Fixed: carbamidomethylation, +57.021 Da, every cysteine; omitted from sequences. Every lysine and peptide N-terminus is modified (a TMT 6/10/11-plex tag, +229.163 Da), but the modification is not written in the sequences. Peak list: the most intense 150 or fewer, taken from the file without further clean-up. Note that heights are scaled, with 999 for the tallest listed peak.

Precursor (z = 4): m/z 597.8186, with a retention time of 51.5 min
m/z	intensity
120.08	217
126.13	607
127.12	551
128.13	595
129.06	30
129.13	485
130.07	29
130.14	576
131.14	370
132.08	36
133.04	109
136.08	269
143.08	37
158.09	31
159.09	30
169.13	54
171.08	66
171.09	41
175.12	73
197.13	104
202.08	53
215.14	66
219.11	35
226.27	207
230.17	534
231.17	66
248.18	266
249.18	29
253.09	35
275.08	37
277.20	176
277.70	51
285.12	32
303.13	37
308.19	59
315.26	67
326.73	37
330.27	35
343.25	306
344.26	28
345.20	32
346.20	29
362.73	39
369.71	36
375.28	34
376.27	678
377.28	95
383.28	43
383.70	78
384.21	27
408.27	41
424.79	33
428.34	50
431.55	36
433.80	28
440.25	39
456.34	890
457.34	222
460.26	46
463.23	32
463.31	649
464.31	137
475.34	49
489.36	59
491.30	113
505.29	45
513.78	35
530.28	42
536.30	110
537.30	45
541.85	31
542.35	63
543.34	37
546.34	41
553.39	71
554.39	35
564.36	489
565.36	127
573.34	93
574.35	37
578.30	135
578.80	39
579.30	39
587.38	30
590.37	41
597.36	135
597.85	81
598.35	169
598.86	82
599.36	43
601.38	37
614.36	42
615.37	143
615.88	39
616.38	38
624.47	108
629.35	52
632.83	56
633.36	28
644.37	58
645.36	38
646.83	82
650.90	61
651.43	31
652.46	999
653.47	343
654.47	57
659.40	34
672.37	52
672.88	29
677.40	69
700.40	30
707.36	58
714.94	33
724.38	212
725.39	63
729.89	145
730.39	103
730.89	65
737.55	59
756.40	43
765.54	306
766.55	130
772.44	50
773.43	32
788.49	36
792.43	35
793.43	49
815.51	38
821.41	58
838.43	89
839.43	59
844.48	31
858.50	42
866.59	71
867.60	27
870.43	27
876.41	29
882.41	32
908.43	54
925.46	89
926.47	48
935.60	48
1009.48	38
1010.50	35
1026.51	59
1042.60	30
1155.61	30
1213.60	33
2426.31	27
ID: DGQVHLFEHILNGYCK
ID confidence: 0.99
Modifications: only the fixed ones; Matched intensity: 35%; Bonds covered: 11 of 15; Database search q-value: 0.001; Measured neutral mass: 2387.245 Da; Stretches of unproven order: G2-Q3, N12-Y14
Annotated peaks: y1 at 376.27; y2 at 536.30; y5 at 870.43; b1 at 345.20; b3 at 530.28; b4 at 629.35; b5^2 at 383.70; b6^2 at 440.25; b7^2 at 513.78; b8 at 1155.61; b8^2 at 578.30; b9^2 at 646.83; b9^3 at 431.55; F immonium at 120.08; C(cam) immonium at 133.04; Y immonium at 136.08; whole tag at 230.17; tag reporter at 126.13; tag reporter at 127.12; tag reporter at 128.13; tag reporter at 129.13; tag reporter at 130.14; tag reporter at 131.14; whole tag 13C at 231.17; y1 13C at 377.28; b5^2 13C at 384.21; b8^2 13C at 578.80

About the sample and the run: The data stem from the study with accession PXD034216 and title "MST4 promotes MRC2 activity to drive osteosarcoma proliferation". In terms of species, the sample is from Homo sapiens. The sample: strain: SaOS-2; material: osteosarcoma cells; tmt mix: MST4 overexpression and empty vector control, three replicates each. Proteins were subjected to digestion with trypsin. Data were collected with HCD fragmentation on Orbitrap Fusion.